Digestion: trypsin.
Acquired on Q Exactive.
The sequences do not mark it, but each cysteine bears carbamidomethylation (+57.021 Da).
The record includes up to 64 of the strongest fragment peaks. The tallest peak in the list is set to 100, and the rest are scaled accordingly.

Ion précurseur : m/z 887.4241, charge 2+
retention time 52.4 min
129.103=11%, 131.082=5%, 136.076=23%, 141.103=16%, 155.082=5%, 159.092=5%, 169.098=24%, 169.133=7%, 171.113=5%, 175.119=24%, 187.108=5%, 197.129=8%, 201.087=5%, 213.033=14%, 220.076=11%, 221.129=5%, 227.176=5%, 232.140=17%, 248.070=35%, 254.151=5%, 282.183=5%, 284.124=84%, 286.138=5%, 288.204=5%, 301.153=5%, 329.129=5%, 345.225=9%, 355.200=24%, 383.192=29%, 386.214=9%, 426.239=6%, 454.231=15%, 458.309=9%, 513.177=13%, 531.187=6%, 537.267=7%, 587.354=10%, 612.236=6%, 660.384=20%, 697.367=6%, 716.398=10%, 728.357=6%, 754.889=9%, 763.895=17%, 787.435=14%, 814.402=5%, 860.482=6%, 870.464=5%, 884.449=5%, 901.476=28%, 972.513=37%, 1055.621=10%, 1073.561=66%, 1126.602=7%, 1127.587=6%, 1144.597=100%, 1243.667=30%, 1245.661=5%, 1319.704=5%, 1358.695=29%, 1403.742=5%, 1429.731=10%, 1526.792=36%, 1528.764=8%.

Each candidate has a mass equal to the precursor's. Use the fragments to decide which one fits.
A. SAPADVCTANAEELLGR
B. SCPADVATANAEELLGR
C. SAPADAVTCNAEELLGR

Best fit: B
Match counts for b and y ions: 10 for A, 18 for B and 8 for C.

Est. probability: 0.99
Peaks accounted for:
m/z 141.103: int PA-CO
m/z 169.098: int PA
m/z 171.113: int VA
m/z 175.119: y1
m/z 201.087: int AE
m/z 220.076: a2
m/z 227.176: int LL
m/z 232.140: y2
m/z 248.070: b2
m/z 284.124: int PAD
m/z 286.138: int ADV
m/z 329.129: int CPA
m/z 345.225: y3
m/z 383.192: int PADV
m/z 454.231: int PADVA
m/z 458.309: y4
m/z 513.177: b5-H2O
m/z 531.187: b5
m/z 587.354: y5
m/z 716.398: y6
m/z 754.889: y15-H2O++
m/z 763.895: y15++
m/z 787.435: y7
m/z 884.449: y8-NH3
m/z 901.476: y8
m/z 972.513: y9
m/z 1073.561: y10
m/z 1144.597: y11
m/z 1243.667: y12
m/z 1358.695: y13
m/z 1429.731: y14
m/z 1526.792: y15